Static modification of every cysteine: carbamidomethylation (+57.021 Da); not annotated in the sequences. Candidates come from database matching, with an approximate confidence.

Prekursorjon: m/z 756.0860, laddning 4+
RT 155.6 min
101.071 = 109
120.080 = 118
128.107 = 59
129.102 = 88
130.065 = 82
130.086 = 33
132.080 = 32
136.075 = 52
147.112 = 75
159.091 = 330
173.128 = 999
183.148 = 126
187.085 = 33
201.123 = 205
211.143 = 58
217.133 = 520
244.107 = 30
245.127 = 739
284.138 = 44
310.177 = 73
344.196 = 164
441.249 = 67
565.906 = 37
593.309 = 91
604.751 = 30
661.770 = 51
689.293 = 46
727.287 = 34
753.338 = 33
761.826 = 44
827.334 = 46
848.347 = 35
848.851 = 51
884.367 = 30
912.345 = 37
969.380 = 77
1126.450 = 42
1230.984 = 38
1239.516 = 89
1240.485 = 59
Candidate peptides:
1. TVPFVPISGWNGDNMIEASTNCPWYK, carrying a calcium ion in place of two protons (+37.947 Da) at an undetermined site [possible]
Observed mass: 3020.315 Da
Peaks accounted for:
101.071 = 109 (unassigned)
120.080 = 118 (imm F)
128.107 = 59 (unassigned)
129.102 = 88 (y(1)-H2O)
130.065 = 82 (unassigned)
130.086 = 33 (y(1)-NH3)
132.080 = 32 (unassigned)
136.075 = 52 (imm Y)
147.112 = 75 (y(1))
159.091 = 330 (imm W)
173.128 = 999 (a(2))
183.148 = 126 (PI-CO internal)
187.085 = 33 (unassigned)
201.123 = 205 (b(2))
211.143 = 58 (PI internal)
217.133 = 520 (PF-CO internal)
244.107 = 30 (GW internal)
245.127 = 739 (PF internal)
284.138 = 44 (PW internal)
310.177 = 73 (y(2))
344.196 = 164 (VPF internal)
441.249 = 67 (PFVP internal)
565.906 = 37 (unassigned)
593.309 = 91 (y(4))
604.751 = 30 (unassigned)
661.770 = 51 (unassigned)
689.293 = 46 (unassigned)
727.287 = 34 (unassigned)
753.338 = 33 (y(5))
761.826 = 44 (unassigned)
827.334 = 46 (unassigned)
848.347 = 35 (unassigned)
848.851 = 51 (unassigned)
884.367 = 30 (unassigned)
912.345 = 37 (y(15)²⁺)
969.380 = 77 (y(16)²⁺)
1126.450 = 42 (unassigned)
1230.984 = 38 (y(21)-NH3²⁺)
1239.516 = 89 (y(21)²⁺)
1240.485 = 59 (unassigned)

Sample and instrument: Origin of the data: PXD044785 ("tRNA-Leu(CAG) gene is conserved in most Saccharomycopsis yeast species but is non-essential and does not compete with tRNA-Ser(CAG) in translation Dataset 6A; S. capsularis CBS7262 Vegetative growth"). Sampled organism(s): Saccharomycopsis capsularis. Protease: trypsin. Instrument = Q Exactive; fragmentation = HCD.